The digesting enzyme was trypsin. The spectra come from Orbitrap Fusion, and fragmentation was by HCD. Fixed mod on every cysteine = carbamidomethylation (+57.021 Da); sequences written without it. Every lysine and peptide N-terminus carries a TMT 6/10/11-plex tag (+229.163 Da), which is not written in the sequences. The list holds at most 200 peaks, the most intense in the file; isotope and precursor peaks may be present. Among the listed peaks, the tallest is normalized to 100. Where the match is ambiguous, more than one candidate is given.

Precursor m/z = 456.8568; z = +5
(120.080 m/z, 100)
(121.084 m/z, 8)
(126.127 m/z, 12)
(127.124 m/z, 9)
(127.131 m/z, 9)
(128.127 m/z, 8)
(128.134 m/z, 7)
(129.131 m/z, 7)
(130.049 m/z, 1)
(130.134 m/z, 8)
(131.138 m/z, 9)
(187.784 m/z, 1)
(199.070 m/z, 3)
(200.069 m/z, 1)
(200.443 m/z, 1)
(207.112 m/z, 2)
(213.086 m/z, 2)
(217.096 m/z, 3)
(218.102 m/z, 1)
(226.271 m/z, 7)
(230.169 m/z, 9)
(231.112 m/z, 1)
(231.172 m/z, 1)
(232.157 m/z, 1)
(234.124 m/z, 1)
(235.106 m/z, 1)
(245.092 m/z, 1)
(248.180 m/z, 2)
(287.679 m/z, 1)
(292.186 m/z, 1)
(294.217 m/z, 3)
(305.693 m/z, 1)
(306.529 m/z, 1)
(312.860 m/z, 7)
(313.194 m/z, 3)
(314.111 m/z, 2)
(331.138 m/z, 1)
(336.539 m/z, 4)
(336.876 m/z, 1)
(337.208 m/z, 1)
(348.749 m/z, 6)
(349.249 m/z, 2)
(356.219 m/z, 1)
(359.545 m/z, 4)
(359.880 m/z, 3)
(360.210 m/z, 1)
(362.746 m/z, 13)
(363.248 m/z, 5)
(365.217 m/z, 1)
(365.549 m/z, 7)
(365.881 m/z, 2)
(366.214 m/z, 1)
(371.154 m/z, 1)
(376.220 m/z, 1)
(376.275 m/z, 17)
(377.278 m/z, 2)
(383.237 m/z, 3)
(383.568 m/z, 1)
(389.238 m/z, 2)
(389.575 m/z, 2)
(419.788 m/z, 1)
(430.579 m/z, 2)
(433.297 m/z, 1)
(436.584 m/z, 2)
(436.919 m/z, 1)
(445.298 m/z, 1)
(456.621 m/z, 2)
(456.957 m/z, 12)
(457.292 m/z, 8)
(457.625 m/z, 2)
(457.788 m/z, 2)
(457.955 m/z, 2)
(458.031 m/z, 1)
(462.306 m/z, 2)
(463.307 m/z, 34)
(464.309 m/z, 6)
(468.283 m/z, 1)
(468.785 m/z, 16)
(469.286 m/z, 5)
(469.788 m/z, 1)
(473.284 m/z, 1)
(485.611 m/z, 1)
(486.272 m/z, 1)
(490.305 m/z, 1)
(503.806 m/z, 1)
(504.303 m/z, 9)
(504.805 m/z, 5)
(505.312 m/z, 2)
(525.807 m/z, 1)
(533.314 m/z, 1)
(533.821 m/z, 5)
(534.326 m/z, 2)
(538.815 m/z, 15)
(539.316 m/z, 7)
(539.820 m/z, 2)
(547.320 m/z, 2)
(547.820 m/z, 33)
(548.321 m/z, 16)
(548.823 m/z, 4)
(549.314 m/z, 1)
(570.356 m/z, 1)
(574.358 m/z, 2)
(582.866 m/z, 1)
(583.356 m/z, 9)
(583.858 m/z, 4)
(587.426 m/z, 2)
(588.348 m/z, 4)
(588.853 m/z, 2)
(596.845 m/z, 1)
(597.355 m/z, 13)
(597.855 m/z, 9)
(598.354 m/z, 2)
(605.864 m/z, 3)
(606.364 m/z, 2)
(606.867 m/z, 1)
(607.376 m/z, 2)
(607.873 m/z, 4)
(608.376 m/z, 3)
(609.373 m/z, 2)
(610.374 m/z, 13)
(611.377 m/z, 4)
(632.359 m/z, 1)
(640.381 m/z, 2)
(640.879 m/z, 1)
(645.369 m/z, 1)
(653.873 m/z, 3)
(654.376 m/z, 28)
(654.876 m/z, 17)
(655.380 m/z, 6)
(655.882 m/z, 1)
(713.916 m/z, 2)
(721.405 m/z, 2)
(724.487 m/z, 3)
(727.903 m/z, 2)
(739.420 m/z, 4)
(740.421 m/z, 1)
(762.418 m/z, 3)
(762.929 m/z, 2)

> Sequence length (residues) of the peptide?
14 residues long.

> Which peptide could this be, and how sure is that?
KHPDASVNFSEFSK [99%]

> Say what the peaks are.
376.28: y1
463.31: y2
232.16: y2++
610.37: y3
305.69: y3++
739.42: y4
587.43: b1
294.22: b1++
724.49: b2
362.75: b2++
468.79: b4++
312.86: b4+++
504.30: b5++
336.54: b5+++
547.82: b6++
365.55: b6+++
597.36: b7++
654.38: b8++
436.58: b8+++
727.90: b9++
485.61: b9+++
445.30: y2-H2O
721.41: y4-H2O
538.82: b6-H2O++
588.35: b7-H2O++
645.37: b8-H2O++
762.42: b10-H2O++
207.11: int. FS-CO
213.09: int. PD
217.10: int. FS-H2O
235.11: int. FS
371.15: int. PDAS
120.08: Imm-F
230.17: tag ion
126.13: reporter
127.12: reporter
127.13: reporter
128.13: reporter
128.13: reporter
129.13: reporter
130.13: reporter
131.14: reporter
121.08: Imm-F M+1
218.10: int. FS-H2O M+1
231.17: tag ion M+1
313.19: b4+++ M+1
336.88: b5+++ M+1
337.21: b5+++ M+2
363.25: b2++ M+1
365.88: b6+++ M+1
366.21: b6+++ M+2
377.28: y1 M+1
436.92: b8+++ M+1
464.31: y2 M+1
469.29: b4++ M+1
469.79: b4++ M+2
504.81: b5++ M+1
539.32: b6-H2O++ M+1
539.82: b6-H2O++ M+2
548.32: b6++ M+1
548.82: b6++ M+2
588.85: b7-H2O++ M+1
597.86: b7++ M+1
598.35: b7++ M+2
611.38: y3 M+1
654.88: b8++ M+1
655.38: b8++ M+2
655.88: b8++ M+3
740.42: y4 M+1

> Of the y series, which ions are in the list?
y1, y2, y3 and y4.

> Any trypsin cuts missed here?
1 missed, following K1.

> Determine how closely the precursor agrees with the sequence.
The error is -1.9 ppm, given a calculated m/z of 456.8576.

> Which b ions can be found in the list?
b1, b2, b4, b5, b6, b7, b8 and b9.